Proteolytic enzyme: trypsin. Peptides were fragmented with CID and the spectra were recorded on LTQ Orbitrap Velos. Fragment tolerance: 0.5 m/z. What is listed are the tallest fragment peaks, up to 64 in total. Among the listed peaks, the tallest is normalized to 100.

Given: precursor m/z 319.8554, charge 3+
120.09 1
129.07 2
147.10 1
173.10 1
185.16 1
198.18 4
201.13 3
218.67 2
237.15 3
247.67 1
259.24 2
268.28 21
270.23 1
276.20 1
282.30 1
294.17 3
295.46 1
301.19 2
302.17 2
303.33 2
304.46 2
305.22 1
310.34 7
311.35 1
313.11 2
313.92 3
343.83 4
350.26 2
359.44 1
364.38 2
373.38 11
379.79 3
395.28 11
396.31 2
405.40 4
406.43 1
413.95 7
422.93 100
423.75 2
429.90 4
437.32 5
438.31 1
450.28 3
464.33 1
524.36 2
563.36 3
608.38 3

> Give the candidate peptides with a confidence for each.
#1 IVHGGVTFK | near certain, 99%

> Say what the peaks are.
198.18  y3++
294.17  y2
373.38  y7++
395.28  y3
396.31  y3 13C
422.93  y8++
563.36  b6
608.38  y6

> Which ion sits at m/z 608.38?
The annotation at m/z 608.38 is y6, which stands for the last 6 residues (GGVTFK), charge 1+.

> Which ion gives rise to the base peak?
m/z 422.93 is due to y8++, that is, the last 8 residues (VHGGVTFK), charge 2+.